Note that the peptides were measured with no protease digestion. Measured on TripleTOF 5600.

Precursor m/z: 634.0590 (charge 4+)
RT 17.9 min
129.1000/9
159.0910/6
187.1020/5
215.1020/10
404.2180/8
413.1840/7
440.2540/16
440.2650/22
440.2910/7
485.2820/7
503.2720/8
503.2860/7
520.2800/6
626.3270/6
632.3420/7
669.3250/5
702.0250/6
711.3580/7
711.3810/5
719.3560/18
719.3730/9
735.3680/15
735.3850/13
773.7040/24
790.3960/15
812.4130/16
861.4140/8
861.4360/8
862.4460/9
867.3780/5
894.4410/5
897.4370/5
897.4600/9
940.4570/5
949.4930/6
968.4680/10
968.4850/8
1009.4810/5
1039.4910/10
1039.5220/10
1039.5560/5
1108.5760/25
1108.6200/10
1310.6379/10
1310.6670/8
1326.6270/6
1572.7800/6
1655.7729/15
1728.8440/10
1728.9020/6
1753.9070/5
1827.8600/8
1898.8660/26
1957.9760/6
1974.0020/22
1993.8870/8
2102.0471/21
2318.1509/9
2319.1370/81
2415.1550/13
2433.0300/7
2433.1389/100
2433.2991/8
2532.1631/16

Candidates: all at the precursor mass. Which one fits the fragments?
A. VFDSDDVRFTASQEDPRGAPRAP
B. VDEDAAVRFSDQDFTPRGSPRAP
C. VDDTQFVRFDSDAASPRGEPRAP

Candidate C, VDDTQFVRFDSDAASPRGEPRAP.

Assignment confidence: 99%
Fragment assignments:
187.1020: y2
215.1020: b2
440.2540: y8(2+)
440.2650: y4
626.3270: y6
735.3680: y20(3+)
773.7040: y21(3+)
861.4360: y8-H2O
862.4460: y8-NH3
867.3780: b16-H2O(2+)
949.4930: y9-NH3
1108.5760: b9
1310.6379: b11
1572.7800: y15
1728.8440: y16
1827.8600: y17
1957.9760: y18-NH3
2319.1370: y21